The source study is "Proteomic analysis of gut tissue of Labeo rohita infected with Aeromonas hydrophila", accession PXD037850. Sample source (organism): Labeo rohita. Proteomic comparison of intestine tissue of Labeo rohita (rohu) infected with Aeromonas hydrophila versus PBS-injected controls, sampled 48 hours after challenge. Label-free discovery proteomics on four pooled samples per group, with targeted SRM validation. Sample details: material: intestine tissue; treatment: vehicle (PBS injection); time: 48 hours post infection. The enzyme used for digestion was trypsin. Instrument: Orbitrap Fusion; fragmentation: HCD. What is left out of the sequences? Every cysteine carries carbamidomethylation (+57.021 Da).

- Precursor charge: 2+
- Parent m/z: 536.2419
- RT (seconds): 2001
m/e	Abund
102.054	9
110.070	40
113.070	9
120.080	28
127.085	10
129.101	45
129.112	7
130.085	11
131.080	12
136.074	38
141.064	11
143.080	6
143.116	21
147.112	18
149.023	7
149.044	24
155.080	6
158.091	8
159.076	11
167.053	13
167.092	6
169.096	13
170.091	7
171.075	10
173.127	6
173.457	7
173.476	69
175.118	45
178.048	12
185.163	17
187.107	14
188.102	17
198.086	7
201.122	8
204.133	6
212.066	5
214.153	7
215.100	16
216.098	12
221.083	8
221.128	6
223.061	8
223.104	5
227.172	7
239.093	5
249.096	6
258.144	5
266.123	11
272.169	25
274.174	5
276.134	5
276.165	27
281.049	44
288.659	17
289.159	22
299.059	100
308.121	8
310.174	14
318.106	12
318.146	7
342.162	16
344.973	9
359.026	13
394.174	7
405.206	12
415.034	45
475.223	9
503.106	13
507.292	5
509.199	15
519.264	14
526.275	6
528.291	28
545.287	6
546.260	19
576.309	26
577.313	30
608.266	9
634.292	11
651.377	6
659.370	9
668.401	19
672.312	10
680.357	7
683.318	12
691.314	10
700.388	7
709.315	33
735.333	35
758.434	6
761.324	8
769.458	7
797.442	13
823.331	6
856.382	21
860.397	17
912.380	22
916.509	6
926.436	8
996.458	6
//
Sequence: NTFTVDCSK
Conf.: high
Also possible: none found
Error: -0.9 ppm; Backbone bonds with an ion: 6 of 8; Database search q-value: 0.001; Order taken from the database: N1-T2, C7-S8
Fragment assignments: 147.112 y1 +K; 394.174 y3 +CS; 509.199 y4 +D; 608.266 y5 +V; 709.315 y6 +T; 856.382 y7 +F; 216.098 b2 +NT; 129.101 y1-H2O; 130.085 y1-NH3; 198.086 b2-H2O; 188.102 a2; 120.080 imm(F)
Probable second peptide in the scan: RVALIDETR/2 at m/z 536.81, with 175.118 y1; 276.165 y2; 405.206 y3; 668.401 b6; 797.442 b7; 916.509 y8